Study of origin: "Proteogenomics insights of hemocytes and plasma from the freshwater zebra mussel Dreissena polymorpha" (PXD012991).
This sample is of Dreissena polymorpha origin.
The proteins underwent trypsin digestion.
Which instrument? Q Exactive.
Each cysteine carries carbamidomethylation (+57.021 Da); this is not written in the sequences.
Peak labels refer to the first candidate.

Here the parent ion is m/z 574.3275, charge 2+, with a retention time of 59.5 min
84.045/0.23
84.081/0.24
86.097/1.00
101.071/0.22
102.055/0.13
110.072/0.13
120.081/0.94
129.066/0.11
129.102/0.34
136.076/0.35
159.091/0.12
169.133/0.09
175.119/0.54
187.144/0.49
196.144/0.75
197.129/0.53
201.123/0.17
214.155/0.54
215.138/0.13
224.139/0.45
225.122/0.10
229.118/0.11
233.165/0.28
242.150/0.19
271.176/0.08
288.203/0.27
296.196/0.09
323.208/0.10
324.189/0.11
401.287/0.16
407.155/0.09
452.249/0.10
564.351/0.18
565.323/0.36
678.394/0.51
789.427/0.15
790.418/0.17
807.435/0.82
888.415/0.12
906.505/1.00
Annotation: 175.119 (y1); 288.203 (y2); 401.287 (y3); 564.351 (y4); 678.394 (y5); 807.435 (y6); 906.505 (y7); 242.150 (b2); 271.176 (y2-NH3); 789.427 (y6-H2O); 224.139 (b2-H2O); 225.122 (b2-NH3); 323.208 (b3-H2O); 324.189 (b3-NH3); 452.249 (b4-H2O); 101.071 (a1); 214.155 (a2); 565.323 (precursor-H2O^2); 201.123 (int(VE-CO)); 229.118 (int(VE)); 407.155 (int(ENY)); 84.045 (E-H2O immonium); 86.097 (L/I immonium); 102.055 (E immonium); 136.076 (Y immonium)
Match: QLVENYILR
Posterior probability: 99%
Calculated mass: 1146.6397 Da
Matched intensity: 64%
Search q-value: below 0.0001
Protein: NAD(P)H oxidase (H2O2-forming) (DPMN_117365, A0A9D4KQH8)
Organism: Dreissena polymorpha
Residues the ladder does not order: Q1-L2